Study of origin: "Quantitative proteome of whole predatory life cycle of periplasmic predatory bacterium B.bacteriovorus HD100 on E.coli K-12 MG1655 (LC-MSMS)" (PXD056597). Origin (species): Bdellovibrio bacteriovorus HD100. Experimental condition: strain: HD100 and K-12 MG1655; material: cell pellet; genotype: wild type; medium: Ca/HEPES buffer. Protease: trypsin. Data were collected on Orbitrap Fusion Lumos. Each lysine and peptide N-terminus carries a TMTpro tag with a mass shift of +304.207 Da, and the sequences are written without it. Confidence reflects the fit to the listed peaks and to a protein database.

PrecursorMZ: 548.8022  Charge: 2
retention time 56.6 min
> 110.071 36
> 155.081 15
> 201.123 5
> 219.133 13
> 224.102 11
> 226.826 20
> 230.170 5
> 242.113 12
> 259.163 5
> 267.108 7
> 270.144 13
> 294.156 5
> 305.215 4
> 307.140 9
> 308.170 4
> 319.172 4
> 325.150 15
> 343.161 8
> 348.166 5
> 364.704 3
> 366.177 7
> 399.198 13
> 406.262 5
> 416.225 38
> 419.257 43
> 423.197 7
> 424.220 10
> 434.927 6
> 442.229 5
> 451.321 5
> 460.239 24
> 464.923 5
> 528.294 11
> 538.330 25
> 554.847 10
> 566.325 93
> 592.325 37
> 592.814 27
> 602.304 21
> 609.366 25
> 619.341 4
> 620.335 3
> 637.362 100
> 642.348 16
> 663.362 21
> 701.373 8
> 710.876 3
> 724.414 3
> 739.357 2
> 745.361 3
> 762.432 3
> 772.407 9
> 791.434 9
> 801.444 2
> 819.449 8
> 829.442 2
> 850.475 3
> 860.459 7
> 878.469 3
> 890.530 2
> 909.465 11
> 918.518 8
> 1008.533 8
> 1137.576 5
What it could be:
1. NFAPGSTV	strong
Modified residues: only the fixed ones
Intensity explained: 48%
Bonds covered: 5 of 7
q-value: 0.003
Source protein: Replicative DNA helicase (dnaB, Q6MRN7)
Location: 464-471
Precursor neutral mass: 1095.590 Da
Matched peaks: int. PG = 155.081, y2-H2O = 201.123, y2 = 219.133, int. PGS-H2O = 224.102, int. PGS = 242.113, intact tag = 305.215, int. PGST = 343.161, b1 = 419.257, y5-H2O = 442.229, y5 = 460.239, a2 = 538.330, b2 = 566.325, a3 = 609.366, b3-NH3 = 620.335, b3 = 637.362, b5 = 791.434, a6 = 850.475, b6-H2O = 860.459, b6 = 878.469
Probable second peptide in the scan: TADAVGVHEVHAVWPGSR (4+), giving y3 = 319.172, y4 = 416.225, b3 = 592.325, y5 = 602.304, b4 = 663.362, y6 = 701.373, b5 = 762.432, y7 = 772.407, b6 = 819.449, y8 = 909.465, b7 = 918.518, y9 = 1008.533, y10 = 1137.576